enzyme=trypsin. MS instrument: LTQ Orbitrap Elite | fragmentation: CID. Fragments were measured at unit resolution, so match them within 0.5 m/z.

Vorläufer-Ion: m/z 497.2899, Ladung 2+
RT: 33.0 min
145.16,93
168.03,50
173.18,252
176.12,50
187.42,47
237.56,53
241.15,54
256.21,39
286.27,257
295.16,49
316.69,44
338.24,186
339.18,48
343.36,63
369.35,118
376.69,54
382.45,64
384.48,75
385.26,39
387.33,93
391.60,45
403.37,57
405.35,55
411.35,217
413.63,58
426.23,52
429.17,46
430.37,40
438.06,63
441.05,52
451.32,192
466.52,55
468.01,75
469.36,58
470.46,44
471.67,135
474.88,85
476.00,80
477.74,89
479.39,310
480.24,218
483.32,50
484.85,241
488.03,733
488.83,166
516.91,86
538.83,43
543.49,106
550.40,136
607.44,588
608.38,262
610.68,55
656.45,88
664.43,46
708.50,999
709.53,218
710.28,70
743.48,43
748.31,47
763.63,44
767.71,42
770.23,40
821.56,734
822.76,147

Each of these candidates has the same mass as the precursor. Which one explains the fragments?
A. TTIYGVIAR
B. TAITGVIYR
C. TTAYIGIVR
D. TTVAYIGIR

B, peptide TAITGVIYR.

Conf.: 0.99
Matched peaks: y2 = 338.24, y3 = 451.32, y4 = 550.40, y5 = 607.44, y6 = 708.50, y7 = 821.56, y7++ = 411.35, b2 = 173.18, b3 = 286.27, b4 = 387.33, b6 = 543.49, b7 = 656.45, b4-H2O = 369.35, b5-H2O = 426.23, a2 = 145.16, precursor-H2O++ = 488.03, y5 iso1 = 608.38, y6 iso1 = 709.53